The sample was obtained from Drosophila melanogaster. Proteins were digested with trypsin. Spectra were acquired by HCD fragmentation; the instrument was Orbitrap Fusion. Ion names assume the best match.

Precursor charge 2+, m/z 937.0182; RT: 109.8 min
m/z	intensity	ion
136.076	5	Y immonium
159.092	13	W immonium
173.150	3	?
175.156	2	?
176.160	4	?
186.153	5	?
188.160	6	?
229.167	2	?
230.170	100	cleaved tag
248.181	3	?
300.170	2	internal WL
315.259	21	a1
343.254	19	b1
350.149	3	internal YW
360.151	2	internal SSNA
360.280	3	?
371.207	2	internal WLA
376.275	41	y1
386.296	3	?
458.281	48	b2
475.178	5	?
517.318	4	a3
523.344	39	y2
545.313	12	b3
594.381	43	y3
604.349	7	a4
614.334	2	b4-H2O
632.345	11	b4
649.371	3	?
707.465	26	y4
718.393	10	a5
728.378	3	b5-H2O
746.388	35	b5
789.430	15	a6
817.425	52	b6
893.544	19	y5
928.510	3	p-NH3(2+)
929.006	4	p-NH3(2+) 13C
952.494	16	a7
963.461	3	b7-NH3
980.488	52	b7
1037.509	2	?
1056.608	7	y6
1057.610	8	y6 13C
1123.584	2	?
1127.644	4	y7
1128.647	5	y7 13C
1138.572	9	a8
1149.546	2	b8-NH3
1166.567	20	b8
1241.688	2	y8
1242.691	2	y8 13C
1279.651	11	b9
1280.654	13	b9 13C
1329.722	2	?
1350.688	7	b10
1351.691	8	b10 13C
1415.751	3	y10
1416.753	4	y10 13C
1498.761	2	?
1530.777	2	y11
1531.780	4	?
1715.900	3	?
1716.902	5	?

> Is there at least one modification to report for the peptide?
Reportable modification: yes; a TMT 6/10/11-plex tag on the N-terminus and a TMT 6/10/11-plex tag on K12.

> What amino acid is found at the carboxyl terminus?
Lysine (K).

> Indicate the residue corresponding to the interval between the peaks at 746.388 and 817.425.
The spacing comes out at 71.037. That corresponds to alanine (A), residue mass 71.037.

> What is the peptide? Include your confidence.
[TMT6plex]-IDSSNAYWLAFK[TMT6plex], 0.99